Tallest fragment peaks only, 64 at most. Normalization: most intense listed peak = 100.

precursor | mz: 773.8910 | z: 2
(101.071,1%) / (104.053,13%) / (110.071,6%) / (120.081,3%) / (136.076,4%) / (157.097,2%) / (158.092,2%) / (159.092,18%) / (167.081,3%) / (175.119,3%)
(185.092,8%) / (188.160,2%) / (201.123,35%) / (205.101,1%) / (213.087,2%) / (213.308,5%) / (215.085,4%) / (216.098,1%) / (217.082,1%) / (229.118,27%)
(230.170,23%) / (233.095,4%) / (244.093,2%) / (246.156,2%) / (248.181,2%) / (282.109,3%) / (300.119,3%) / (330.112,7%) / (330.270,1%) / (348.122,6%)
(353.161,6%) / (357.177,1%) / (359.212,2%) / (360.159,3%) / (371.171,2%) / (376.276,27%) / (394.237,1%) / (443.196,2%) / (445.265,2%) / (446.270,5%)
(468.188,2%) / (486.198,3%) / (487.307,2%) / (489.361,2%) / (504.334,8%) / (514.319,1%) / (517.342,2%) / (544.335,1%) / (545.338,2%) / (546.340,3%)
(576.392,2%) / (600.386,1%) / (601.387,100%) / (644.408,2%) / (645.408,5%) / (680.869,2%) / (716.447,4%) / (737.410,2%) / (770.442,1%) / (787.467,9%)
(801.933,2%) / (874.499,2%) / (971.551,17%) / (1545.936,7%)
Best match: DIMTDPSWPQK[TMT6plex] (confidence 0.99)
Theoretical neutral mass: 1545.7700 Da | Intensity explained: 80% | Bonds covered: 8 of 10 | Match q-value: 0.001 | Source protein: Collagen alpha-1(XV) chain (COL15A1, P39059) | Species: Homo sapiens | Observed mass: 1545.767 Da
Ions assigned:
601.387 y3
201.123 a2
376.276 y1
229.118 b2
230.170 intact tag
159.092 imm(W)
971.551 y6
104.053 imm(M)
787.467 y4
504.334 y2
185.092 PS internal
330.112 MTD-H2O internal
348.122 MTD internal
353.161 PSW-H2O internal
215.085 MT-H2O internal
233.095 MT internal
486.198 DPSW internal
360.159 b3
300.119 DPS internal
282.109 DPS-H2O internal
167.081 PS-H2O internal
371.171 PSW internal
874.499 y5
487.307 y2-NH3
157.097 PS-CO internal
213.087 DP internal
443.196 b4-H2O
205.101 MT-CO internal
217.082 TD internal
770.442 y4-NH3
101.071 imm(Q)

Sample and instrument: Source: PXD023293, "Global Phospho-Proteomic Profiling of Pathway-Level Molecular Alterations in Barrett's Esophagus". Source organism: Homo sapiens. Experimental condition: material: esophageal biopsy; multiplexed: Barrett's esophagus, paired adjacent normal and non-Barrett's control biopsies. The sample was digested using trypsin. Spectra were acquired on Q Exactive HF-X. Fragment peaks have been charge-reduced to 1+ wherever their charge could be determined.